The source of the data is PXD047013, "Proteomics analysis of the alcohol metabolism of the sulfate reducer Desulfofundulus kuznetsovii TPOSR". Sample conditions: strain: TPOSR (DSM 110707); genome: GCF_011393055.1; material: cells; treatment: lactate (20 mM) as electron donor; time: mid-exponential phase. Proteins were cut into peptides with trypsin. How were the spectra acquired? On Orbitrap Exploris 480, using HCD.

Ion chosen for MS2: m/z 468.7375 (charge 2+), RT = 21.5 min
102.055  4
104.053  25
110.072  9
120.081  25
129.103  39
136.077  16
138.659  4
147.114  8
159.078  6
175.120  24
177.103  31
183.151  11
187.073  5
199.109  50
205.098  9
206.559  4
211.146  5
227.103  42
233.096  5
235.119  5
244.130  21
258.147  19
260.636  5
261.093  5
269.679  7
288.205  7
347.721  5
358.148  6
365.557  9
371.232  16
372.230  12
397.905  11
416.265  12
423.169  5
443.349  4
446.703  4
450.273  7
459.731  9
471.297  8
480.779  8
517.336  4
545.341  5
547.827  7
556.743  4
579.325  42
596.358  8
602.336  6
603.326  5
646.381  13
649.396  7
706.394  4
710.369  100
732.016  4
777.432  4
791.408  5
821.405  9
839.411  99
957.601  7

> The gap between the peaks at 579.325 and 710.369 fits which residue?
The residue matching the gap of 131.044 is methionine (M), residue mass 131.040.

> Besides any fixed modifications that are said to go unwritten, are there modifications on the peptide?
No modification to report.

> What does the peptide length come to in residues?
The peptide has 7 residues.

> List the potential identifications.
PEMYQLR, 99%

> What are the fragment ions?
{"Imm-E": 102.055, "Imm-M": 104.053, "Imm-Y": 136.077, "y1": 175.120, "a2": 199.109, "b2": 227.103, "int. EM-CO": 233.096, "int. EM": 261.093, "y2": 288.205, "b3": 358.148, "y3": 416.265, "int. MYQ": 423.169, "precursor-H2O 2+": 459.731, "y4": 579.325, "y5": 710.369, "y6-H2O": 821.405, "y6": 839.411}

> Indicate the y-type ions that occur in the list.
y1, y2, y3, y4, y5 and y6.

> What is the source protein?
(Fe-S)-binding protein (GFC01_10440, A0A6N7IRX1, Desulfofundulus thermobenzoicus), residues 384 to 390; the same sequence is also encoded elsewhere (other genes: 1).